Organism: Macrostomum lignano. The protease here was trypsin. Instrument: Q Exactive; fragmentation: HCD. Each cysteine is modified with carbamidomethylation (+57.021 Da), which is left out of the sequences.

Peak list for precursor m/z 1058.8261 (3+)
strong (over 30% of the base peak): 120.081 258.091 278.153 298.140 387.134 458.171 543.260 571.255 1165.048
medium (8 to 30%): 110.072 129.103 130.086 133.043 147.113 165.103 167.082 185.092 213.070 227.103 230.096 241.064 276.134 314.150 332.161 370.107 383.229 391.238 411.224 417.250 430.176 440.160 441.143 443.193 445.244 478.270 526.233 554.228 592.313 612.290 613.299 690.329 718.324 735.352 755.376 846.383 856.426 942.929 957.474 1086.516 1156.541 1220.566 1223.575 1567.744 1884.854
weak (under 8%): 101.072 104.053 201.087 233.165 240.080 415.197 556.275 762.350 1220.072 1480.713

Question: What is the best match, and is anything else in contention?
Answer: CPEALFQPSFLGMESSGIHETTYNSIMK
ID confidence: 99%

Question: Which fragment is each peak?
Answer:
m/z 101.07: Q immonium
m/z 104.05: M immonium
m/z 110.07: H immonium
m/z 120.08: F immonium
m/z 129.10: y1-H2O+
m/z 130.09: y1-NH3+
m/z 133.04: a1+
m/z 147.11: y1+
m/z 167.08: int. PS-H2O
m/z 185.09: int. PS
m/z 201.09: int. EA
m/z 227.10: int. PE
m/z 230.10: a2+
m/z 240.08: b2-H2O+
m/z 258.09: b2+
m/z 276.13: int. FQ
m/z 278.15: y2+
m/z 298.14: int. PEA
m/z 314.15: int. PSF-H2O
m/z 332.16: int. PSF
m/z 387.13: b3+
m/z 391.24: y3+
m/z 411.22: int. PEAL
m/z 430.18: a4+
m/z 440.16: b4-H2O+
m/z 445.24: int. PSFL
m/z 458.17: b4+
m/z 478.27: y4+
m/z 543.26: a5+
m/z 571.26: b5+
m/z 592.31: y5+
m/z 612.29: y10++
m/z 690.33: a6+
m/z 718.32: b6+
m/z 755.38: y6+
m/z 846.38: b7+
m/z 856.43: y7+
m/z 942.93: y17++
m/z 957.47: y8+
m/z 1086.52: y9+
m/z 1156.54: y21-NH3++
m/z 1165.05: y21++
m/z 1220.07: y22-H2O++
m/z 1220.57: y22-NH3++
m/z 1223.58: y10+
m/z 1480.71: y13+
m/z 1567.74: y14+
m/z 1884.85: y17+